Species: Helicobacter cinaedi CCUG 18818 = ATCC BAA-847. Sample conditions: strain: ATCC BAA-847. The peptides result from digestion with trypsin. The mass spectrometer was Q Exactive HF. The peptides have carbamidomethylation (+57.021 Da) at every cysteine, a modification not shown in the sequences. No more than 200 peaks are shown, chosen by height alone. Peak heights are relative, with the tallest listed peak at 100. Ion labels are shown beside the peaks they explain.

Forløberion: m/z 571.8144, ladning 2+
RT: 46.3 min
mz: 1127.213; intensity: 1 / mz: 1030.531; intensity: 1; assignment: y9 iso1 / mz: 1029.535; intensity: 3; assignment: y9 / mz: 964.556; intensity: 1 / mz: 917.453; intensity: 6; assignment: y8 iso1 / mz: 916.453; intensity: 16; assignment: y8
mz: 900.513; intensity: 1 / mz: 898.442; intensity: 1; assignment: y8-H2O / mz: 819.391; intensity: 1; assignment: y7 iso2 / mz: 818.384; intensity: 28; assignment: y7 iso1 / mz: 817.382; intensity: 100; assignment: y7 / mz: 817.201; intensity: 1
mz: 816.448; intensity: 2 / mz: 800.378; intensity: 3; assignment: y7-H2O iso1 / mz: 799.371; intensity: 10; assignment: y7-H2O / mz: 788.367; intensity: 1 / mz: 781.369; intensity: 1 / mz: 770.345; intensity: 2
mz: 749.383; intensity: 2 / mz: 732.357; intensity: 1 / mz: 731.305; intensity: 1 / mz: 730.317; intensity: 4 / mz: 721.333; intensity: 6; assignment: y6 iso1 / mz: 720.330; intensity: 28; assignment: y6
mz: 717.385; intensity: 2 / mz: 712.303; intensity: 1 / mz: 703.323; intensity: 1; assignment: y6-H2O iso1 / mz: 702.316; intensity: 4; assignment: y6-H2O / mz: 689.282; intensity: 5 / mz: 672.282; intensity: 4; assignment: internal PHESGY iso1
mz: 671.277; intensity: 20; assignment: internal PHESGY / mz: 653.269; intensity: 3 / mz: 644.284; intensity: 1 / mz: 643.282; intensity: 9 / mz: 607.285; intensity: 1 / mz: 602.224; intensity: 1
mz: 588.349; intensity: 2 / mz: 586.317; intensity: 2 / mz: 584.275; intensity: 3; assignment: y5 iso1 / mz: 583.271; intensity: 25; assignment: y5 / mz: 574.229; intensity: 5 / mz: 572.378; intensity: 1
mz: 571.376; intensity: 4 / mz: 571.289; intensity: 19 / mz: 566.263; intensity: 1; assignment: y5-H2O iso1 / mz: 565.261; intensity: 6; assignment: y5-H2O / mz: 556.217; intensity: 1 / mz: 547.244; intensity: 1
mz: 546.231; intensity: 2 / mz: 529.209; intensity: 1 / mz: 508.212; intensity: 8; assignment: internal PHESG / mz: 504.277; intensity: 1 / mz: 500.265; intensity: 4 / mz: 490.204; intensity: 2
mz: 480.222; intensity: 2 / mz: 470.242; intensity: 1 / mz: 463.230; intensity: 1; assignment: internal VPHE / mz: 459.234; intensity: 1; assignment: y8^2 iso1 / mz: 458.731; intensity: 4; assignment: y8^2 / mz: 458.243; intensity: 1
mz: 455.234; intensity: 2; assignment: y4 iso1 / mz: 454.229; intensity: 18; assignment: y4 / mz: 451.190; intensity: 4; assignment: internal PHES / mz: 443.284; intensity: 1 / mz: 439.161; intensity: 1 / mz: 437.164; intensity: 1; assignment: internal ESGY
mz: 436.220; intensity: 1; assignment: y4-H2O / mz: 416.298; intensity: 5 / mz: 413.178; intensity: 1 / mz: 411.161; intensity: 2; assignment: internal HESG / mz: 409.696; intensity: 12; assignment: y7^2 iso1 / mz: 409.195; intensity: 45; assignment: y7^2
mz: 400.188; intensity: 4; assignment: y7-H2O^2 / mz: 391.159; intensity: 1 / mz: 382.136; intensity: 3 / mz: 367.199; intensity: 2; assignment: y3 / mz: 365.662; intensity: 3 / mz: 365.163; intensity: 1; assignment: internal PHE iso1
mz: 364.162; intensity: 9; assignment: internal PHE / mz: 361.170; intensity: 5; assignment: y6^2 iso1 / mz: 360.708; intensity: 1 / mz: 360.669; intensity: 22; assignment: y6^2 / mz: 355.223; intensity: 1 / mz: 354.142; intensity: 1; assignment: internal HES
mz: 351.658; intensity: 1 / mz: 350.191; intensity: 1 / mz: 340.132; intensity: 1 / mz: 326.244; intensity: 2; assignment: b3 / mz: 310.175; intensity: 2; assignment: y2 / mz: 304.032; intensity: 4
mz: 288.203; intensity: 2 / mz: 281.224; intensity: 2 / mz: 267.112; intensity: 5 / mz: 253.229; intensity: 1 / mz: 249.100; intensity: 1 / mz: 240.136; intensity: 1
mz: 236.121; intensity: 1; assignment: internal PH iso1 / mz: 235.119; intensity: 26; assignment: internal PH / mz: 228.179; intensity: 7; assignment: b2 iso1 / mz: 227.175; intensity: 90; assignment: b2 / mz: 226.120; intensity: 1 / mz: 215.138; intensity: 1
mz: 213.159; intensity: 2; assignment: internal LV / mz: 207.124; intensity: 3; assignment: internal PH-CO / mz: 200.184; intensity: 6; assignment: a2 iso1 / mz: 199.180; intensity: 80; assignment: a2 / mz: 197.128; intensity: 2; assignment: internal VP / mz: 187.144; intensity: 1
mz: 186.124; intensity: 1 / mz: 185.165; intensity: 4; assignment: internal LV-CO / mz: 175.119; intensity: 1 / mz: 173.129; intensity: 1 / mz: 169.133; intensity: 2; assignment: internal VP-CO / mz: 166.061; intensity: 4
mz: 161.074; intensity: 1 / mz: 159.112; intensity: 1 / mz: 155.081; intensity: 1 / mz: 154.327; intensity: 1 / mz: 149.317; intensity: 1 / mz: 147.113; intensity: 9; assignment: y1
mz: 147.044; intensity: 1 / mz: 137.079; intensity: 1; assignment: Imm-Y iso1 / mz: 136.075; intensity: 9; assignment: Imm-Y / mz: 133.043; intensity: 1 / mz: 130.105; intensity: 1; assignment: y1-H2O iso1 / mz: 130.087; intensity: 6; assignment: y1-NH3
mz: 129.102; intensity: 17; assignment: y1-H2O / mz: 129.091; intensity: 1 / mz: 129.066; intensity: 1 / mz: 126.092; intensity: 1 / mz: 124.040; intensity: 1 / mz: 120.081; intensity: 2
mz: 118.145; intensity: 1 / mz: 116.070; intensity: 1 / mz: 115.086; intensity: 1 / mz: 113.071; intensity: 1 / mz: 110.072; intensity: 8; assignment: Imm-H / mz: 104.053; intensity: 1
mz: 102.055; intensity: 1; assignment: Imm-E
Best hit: LLVPHESGYK
Assignment confidence: almost certain, 99%
PTMs: none
Molecular formula: C53H83N13O15
Calculated monoisotopic mass: 1141.6132 Da
Precursor mass error: +1.0 ppm
Matched intensity: 82%
Backbone bonds with an ion: 9 of 9
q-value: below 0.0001
Source protein: Multifunctional fusion protein (rpoB, A0ABN0B7Z4)
Position in protein: 2410-2419
Measured neutral mass: 1141.614 Da